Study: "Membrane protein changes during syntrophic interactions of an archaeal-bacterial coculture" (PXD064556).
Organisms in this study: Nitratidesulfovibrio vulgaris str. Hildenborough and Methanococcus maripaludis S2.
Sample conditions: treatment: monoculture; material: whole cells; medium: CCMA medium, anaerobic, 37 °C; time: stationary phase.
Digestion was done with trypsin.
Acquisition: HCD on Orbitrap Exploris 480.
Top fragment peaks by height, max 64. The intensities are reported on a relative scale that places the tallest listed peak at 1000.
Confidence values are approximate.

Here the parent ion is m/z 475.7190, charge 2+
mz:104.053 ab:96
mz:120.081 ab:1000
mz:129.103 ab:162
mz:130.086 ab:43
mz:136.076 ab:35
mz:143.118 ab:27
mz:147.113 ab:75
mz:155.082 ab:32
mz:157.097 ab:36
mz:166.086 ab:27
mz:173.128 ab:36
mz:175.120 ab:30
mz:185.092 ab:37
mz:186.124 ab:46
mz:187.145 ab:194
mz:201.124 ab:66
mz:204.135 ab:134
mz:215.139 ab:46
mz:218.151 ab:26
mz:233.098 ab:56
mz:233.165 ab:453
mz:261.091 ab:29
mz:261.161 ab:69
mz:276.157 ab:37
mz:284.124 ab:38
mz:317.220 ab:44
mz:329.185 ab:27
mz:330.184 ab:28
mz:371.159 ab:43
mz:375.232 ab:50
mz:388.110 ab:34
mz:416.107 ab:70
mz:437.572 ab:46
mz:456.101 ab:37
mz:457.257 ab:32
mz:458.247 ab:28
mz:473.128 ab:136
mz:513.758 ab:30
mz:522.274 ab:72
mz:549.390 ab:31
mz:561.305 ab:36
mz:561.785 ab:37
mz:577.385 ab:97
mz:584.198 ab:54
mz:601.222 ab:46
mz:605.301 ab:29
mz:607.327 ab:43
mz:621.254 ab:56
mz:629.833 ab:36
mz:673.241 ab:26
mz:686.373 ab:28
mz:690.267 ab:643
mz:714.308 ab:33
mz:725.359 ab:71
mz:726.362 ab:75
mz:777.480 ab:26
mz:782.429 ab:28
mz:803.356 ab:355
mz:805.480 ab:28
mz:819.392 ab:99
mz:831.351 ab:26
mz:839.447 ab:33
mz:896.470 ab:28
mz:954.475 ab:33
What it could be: {"MEEWVEK": "probable"}
PTMs: none | Formula: C42H63N9O14S | Precursor mass error: +2.0 ppm | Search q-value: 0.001 | From protein: Replication factor C large subunit (rfcL, Q6M0E9) | Protein positions: 1-7 | Species: Methanococcus maripaludis
Peak annotations:
y_1 +K 147.113
y_2 +E 276.157
y_4 +WV 561.305
y_6 +EE 819.392
b_2 +ME 261.091
y_1-H2O 129.103
y_1-NH3 130.086
a_2 233.098
immonium M 104.053